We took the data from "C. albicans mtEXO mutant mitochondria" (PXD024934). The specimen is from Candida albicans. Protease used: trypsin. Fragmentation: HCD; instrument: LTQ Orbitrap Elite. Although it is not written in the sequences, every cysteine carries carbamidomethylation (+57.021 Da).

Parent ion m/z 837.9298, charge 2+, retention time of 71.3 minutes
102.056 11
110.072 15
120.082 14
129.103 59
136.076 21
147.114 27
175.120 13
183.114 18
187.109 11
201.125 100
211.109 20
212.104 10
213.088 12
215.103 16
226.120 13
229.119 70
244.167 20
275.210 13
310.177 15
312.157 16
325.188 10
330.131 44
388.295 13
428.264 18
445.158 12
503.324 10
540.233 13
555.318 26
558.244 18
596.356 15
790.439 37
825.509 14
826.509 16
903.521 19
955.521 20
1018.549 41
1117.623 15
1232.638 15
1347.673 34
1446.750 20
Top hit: EVVDDVDISAEDIKK [0.99]
Formula: C71H119N17O29
Calculated monoisotopic mass: 1673.8360 Da
Cleavages seen: 11 of 14
Species: Candida albicans
Observed mass: 1673.845 Da
Residues the ladder does not order: E1-V2, S9-E11
Ions assigned: a2+ at 201.13 | b2+ at 229.12 | y1-H2O+ at 129.10 | internal VDD at 330.13 | y9+ at 1018.55 | y7+ at 790.44 | y12+ at 1347.67 | y1+ at 147.11 | y13+ at 1446.75 | b2-H2O+ at 211.11 | y8+ at 903.52 | b5+ at 558.24 | internal VD at 215.10 | b3-H2O+ at 310.18 | y10+ at 1117.62 | y11+ at 1232.64 | y2+ at 275.21 | y3+ at 388.30 | b5-H2O+ at 540.23 | internal DDVD at 445.16 | a1+ at 102.06 | internal VD-CO at 187.11 | y4+ at 503.32